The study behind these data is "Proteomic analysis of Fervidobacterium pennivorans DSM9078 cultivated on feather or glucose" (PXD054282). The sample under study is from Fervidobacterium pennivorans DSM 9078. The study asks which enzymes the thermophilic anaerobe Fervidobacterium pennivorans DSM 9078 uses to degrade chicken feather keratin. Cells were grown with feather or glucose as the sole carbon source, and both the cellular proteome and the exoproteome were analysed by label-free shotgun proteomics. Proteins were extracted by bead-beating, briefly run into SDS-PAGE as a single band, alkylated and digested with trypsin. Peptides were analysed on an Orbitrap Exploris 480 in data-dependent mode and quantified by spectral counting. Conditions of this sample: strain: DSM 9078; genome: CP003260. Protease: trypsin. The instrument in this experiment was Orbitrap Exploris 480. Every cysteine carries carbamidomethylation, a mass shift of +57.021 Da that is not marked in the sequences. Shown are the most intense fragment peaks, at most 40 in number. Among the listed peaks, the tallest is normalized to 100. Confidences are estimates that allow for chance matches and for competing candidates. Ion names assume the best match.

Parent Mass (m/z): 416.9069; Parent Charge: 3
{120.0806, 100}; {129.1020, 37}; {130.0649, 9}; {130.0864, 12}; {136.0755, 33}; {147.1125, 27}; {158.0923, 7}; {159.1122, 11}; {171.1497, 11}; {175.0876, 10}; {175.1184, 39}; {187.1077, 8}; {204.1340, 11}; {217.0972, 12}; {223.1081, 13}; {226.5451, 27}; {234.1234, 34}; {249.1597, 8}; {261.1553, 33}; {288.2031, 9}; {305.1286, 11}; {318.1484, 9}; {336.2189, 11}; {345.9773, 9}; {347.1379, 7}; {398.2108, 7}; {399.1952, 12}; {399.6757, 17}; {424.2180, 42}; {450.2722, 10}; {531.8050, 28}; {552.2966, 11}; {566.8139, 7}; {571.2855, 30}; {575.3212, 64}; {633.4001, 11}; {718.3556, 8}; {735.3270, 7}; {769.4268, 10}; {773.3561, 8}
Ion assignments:
| m/z | ion |
|---|---|
| 175.1184 | y1 |
| 288.2031 | y2 |
| 336.2189 | y5²⁺ |
| 450.2722 | y7²⁺ |
| 531.8050 | y8²⁺ |
| 575.3212 | y9²⁺ |
| 187.1077 | b2 |
| 158.0923 | y1-NH3 |
| 769.4268 | y6-NH3 |
| 566.8139 | y9-NH3²⁺ |
| 159.1122 | a2 |
| 136.0755 | imm(Y) |
First choice: VSYIDRNILR (99%)
PTMs: none | Molecular formula: C55H93N17O16 | Theoretical neutral mass: 1247.6986 Da | Precursor mass error: +0.2 ppm | Backbone bonds with an ion: 6 of 9 | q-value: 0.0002 | Source protein: Transcription antitermination protein NusB (nusB, H9UAD2) | Protein positions: 76-85 | Neutral mass: 1247.699 Da | Order not shown by the fragments: I4-D5, R6-I8